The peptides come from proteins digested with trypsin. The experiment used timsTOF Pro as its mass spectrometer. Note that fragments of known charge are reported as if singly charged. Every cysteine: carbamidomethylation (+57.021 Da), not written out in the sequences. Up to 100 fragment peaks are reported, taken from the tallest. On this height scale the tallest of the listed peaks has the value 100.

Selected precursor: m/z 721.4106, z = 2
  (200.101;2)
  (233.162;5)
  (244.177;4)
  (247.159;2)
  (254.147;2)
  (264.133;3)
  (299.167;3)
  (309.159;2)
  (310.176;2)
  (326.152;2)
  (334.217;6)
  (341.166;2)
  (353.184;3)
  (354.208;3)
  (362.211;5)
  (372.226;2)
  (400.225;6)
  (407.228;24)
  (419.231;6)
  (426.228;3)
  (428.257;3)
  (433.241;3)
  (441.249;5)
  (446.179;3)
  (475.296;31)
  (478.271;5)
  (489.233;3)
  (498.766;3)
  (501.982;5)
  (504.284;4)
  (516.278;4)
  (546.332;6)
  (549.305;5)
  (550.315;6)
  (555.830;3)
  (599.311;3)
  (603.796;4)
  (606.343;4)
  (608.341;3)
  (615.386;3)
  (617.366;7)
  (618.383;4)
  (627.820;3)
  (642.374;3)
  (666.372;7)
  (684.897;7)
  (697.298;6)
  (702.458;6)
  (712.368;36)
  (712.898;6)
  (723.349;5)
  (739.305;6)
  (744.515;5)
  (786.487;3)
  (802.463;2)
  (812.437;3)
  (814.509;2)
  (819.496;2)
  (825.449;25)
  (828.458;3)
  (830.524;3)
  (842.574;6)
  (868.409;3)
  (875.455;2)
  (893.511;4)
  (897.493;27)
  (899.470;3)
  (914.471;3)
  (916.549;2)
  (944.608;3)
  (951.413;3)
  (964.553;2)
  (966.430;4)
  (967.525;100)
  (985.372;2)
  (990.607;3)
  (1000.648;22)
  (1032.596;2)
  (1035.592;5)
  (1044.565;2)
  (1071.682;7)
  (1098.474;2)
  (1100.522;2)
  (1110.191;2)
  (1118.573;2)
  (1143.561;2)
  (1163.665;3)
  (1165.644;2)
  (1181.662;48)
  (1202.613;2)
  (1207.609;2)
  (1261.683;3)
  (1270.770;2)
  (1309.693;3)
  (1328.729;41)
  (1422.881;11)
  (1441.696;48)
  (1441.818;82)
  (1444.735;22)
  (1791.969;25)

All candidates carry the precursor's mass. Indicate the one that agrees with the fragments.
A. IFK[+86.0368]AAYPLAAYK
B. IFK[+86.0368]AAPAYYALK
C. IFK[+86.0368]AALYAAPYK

Candidate C. b and y ions matched in the spectrum: 8 for A, 7 for B and 15 for C.

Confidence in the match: 90%
Assignments:
310.176 y2
407.228 y3
478.271 y4
549.305 y5
712.368 y6
825.449 y7
967.525 y9
1181.662 y10
1328.729 y11
475.296 b3
546.332 b4
617.366 b5
893.511 b7
964.553 b8
1035.592 b9
233.162 a2
712.898 precursor-NH3++
1441.818 precursor
362.211 int. FK[+86.0368]
419.231 int. AALY
504.284 int. FK[+86.0368]AA